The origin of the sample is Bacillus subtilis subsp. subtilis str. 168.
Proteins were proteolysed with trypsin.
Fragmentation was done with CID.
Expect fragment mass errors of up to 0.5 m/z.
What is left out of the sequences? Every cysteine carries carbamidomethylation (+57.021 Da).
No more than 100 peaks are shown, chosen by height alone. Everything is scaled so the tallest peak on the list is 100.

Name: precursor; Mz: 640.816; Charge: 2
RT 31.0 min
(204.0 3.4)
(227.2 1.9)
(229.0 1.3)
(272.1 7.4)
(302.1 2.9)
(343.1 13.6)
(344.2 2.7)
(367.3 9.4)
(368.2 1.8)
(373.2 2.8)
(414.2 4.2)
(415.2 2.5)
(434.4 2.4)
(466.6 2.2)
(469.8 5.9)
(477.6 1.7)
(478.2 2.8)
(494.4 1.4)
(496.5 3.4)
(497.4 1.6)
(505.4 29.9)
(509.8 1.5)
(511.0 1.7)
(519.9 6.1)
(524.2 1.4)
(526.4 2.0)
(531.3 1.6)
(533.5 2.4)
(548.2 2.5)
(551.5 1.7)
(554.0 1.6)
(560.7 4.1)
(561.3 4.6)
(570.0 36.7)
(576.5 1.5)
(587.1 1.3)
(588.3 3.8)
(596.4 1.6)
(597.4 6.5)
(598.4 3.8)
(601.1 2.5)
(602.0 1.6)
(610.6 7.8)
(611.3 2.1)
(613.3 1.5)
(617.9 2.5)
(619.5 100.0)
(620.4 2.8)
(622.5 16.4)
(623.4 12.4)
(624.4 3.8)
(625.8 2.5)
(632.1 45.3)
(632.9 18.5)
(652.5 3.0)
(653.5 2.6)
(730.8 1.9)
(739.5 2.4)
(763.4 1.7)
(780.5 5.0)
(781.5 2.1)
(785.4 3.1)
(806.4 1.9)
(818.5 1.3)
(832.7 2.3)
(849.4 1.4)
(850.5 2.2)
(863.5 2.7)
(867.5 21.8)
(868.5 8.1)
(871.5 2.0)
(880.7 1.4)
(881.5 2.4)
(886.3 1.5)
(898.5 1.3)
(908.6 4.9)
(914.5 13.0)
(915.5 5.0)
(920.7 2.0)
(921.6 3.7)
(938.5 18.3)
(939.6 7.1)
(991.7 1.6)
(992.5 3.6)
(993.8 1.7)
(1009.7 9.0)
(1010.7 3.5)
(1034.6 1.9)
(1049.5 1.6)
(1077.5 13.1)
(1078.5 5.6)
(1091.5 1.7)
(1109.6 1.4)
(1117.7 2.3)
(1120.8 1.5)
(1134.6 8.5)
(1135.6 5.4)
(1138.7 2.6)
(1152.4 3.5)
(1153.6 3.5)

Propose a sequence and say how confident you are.
[Carbamyl]-VEAASQREYGK (confidence 90%)

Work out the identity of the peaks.
632.1 [parent-H2O 2+], 570.0 [y_10 2+], 505.4 [y_9 2+], 867.5 [y_7], 938.5 [y_8], 343.1 [b_3], 1077.5 [b_9], 914.5 [b_8], 367.3 [y_3], 1009.7 [y_9], 1134.6 [b_10], 868.5 [y_7 M+1], 272.1 [b_2], 939.6 [y_8 M+1], 1078.5 [b_9 M+1], 1135.6 [b_10 M+1], 915.5 [b_8 M+1], 780.5 [y_6], 414.2 [b_4], 921.6 [y_8-NH3], 992.5 [y_9-NH3], 1010.7 [y_9 M+1], 204.0 [y_2], 785.4 [b_7], 652.5 [y_5], 478.2 [y_4-H2O], 1138.7 [y_10], 1117.7 [b_10-NH3], 850.5 [y_7-NH3], 781.5 [y_6 M+1], 611.3 [b_6-H2O], 368.2 [y_3 M+1]

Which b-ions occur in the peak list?
b2, b3, b4, b7, b8, b9 and b10.

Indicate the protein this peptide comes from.
GMP synthase [glutamine-hydrolyzing] (guaA, P29727), residues 99 to 109.

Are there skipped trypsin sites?
Yes: after R7 (1 in all).

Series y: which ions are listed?
y2, y3, y5, y6, y7, y8, y9 and y10.